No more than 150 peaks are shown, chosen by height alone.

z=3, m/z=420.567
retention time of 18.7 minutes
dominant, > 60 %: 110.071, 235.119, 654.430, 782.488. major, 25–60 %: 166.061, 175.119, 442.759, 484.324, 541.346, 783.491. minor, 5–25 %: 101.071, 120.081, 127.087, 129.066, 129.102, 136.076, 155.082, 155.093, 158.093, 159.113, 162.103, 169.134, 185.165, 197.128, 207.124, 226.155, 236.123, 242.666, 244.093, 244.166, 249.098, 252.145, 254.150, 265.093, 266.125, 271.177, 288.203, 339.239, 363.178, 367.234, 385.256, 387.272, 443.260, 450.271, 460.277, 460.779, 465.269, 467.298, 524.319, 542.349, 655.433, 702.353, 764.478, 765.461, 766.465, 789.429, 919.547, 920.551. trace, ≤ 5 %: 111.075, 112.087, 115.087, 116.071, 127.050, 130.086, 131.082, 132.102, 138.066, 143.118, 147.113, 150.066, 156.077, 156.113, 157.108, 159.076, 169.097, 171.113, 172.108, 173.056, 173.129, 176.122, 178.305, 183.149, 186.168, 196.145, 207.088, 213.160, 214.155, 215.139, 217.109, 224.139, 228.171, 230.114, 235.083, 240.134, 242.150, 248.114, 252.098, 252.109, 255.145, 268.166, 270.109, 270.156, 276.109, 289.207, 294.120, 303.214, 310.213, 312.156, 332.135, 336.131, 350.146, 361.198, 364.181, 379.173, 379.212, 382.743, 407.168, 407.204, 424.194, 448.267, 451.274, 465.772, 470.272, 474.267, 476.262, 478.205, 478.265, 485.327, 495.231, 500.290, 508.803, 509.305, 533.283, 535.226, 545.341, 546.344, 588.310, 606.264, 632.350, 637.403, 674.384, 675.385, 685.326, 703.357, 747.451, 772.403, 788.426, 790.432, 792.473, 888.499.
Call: AGDPHQLGPVIR, very high
Molecular formula: C55H90N18O16
Intensity explained: 71%
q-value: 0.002
Observed mass: 1258.679 Da
Order not shown by the fragments: A1-G2
Peak identities: [(175.12, "y1+"), (288.20, "y2+"), (387.27, "y3+"), (484.32, "y4+"), (242.67, "y4++"), (541.35, "y5+"), (271.18, "y5++"), (654.43, "y6+"), (782.49, "y7+"), (919.55, "y8+"), (460.28, "y8++"), (508.80, "y9++"), (129.07, "b2+"), (244.09, "b3+"), (478.21, "b5+"), (606.26, "b6+"), (157.11, "y1-H2O+"), (158.09, "y1-NH3+"), (467.30, "y4-NH3+"), (524.32, "y5-NH3+"), (637.40, "y6-NH3+"), (765.46, "y7-NH3+"), (500.29, "y9-NH3++"), (101.07, "a2+"), (127.09, "internal GP-CO"), (143.12, "internal LG-CO"), (155.08, "internal GP"), (169.13, "internal PV-CO"), (171.11, "internal LG"), (173.06, "internal GD"), (185.17, "internal VI-CO"), (197.13, "internal PV"), (207.12, "internal PH-CO"), (213.16, "internal VI"), (214.16, "internal QL-CO"), (235.12, "internal PH"), (242.15, "internal QL"), (254.15, "internal GPV"), (266.13, "internal HQ"), (268.17, "internal LGP"), (270.11, "internal GDP"), (310.21, "internal PVI"), (350.15, "internal DPH"), (363.18, "internal PHQ"), (367.23, "internal LGPV"), (379.21, "internal HQL"), (407.17, "internal GDPH"), (476.26, "internal PHQL"), (533.28, "internal PHQLG"), (110.07, "immonium H"), (112.09, "immonium R-NH3"), (111.08, "immonium H iso1"), (176.12, "y1+ iso1"), (186.17, "internal VI-CO iso1"), (236.12, "internal PH iso1"), (289.21, "y2+ iso1"), (364.18, "internal PHQ iso1"), (460.78, "y8++ iso1"), (485.33, "y4+ iso1"), (509.31, "y9++ iso1"), (542.35, "y5+ iso1"), (655.43, "y6+ iso1"), (766.47, "y7-NH3+ iso1"), (783.49, "y7+ iso1"), (920.55, "y8+ iso1")]

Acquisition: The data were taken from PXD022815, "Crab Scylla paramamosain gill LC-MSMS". This one is from Scylla paramamosain. Enzymatic digestion was performed using trypsin. Data were collected with HCD fragmentation on Orbitrap Fusion Lumos.